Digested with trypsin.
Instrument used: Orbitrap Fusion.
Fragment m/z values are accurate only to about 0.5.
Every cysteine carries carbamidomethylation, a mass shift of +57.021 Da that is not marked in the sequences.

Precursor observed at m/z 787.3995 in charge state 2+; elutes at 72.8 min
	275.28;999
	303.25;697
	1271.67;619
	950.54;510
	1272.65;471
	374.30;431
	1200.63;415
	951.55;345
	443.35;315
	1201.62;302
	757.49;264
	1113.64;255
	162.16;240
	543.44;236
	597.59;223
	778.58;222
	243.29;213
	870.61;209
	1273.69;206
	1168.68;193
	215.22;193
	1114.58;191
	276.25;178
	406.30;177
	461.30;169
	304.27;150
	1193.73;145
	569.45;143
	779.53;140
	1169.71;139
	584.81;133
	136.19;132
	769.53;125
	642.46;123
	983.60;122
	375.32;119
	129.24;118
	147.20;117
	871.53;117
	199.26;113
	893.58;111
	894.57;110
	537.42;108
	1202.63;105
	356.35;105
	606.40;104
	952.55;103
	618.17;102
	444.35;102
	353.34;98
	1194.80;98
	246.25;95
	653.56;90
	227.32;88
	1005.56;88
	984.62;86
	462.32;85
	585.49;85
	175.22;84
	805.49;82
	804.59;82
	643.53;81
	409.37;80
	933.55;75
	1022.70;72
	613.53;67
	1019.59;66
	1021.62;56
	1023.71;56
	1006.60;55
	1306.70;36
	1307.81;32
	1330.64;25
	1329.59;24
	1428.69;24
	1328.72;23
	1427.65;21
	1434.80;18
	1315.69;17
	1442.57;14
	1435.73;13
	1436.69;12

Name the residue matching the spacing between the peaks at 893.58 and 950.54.
Observed 56.96, residue mass 57.02, matched to glycine (G).

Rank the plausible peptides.
(+26)-IYASYGGEGIQYVK (prob. 85%)

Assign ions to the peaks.
129.24,y1-H2O
136.19,immonium Y
147.20,y1
246.25,y2
275.28,a2
303.25,b2
356.35,b3-H2O
374.30,b3
375.32,b3 iso1
409.37,y3
443.35,b4-H2O
444.35,b4-H2O iso1
461.30,b4
537.42,y4
606.40,b5-H2O
778.58,prec-H2O++
893.58,y8
933.55,y9-NH3
950.54,y9
951.55,y9 iso1
1019.59,b10-H2O
1113.64,y10
1114.58,y10 iso1
1200.63,y11
1201.62,y11 iso1
1271.67,y12
1272.65,y12 iso1
1328.72,b12
1427.65,b13
1434.80,y13
1435.73,y13 iso1

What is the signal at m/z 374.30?
The peak at m/z 374.30 is b3: the first 3 residues (IYA), charge 1+.

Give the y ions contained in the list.
y1, y2, y3, y4, y8, y9, y10, y11, y12 and y13.

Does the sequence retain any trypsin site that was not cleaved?
None.

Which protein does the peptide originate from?
Jacalin-related lectin 34 (JAL34, O04310), residues 279 to 292.